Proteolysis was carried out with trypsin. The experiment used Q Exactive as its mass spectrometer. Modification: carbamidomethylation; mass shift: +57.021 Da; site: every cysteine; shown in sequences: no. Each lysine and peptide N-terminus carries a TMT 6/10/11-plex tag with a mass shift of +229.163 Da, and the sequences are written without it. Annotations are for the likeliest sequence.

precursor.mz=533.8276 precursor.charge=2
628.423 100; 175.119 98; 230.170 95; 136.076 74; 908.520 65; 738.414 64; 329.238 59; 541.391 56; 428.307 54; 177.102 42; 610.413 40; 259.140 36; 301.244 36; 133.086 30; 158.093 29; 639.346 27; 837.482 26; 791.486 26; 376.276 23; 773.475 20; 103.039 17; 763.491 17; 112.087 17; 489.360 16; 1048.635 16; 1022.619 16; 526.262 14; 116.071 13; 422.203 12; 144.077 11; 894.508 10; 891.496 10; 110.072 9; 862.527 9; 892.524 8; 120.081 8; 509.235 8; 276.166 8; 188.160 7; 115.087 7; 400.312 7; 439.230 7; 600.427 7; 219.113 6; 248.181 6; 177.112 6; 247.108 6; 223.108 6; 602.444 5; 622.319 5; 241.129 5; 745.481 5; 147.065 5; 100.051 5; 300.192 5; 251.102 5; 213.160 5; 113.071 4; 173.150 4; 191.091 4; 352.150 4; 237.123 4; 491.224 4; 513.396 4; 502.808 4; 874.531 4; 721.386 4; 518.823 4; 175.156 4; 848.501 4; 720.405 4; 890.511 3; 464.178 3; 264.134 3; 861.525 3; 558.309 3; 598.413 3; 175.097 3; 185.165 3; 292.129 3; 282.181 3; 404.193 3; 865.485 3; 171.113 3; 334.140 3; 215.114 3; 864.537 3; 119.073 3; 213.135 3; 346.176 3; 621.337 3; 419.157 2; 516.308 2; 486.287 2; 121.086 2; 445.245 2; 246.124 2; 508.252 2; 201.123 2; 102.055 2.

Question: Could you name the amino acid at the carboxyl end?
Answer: It is arginine (R).

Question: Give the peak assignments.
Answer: 175.119 = y1; 276.166 = y2; 439.230 = y3; 526.262 = y4; 639.346 = y5; 738.414 = y6; 329.238 = b1; 428.307 = b2; 541.391 = b3; 628.423 = b4; 791.486 = b5; 158.093 = y1-NH3; 259.140 = y2-NH3; 422.203 = y3-NH3; 508.252 = y4-H2O; 509.235 = y4-NH3; 621.337 = y5-H2O; 622.319 = y5-NH3; 720.405 = y6-H2O; 721.386 = y6-NH3; 610.413 = b4-H2O; 773.475 = b5-H2O; 874.531 = b6-H2O; 301.244 = a1; 400.312 = a2; 513.396 = a3; 600.427 = a4; 763.491 = a5; 185.165 = VL-CO internal; 201.123 = LS internal; 213.160 = VL internal; 223.108 = SY-CO internal; 251.102 = SY internal; 282.181 = VLS-H2O internal; 300.192 = VLS internal; 334.140 = SYT-H2O internal; 352.150 = SYT internal; 112.087 = R-NH3 immonium; 136.076 = Y immonium; 230.170 = whole tag

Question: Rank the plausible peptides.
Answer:
* VVLSYTR, probability 99%

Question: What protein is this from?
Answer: Conserved virulence factor C (cvfC, Q931R7), residues 17 to 23.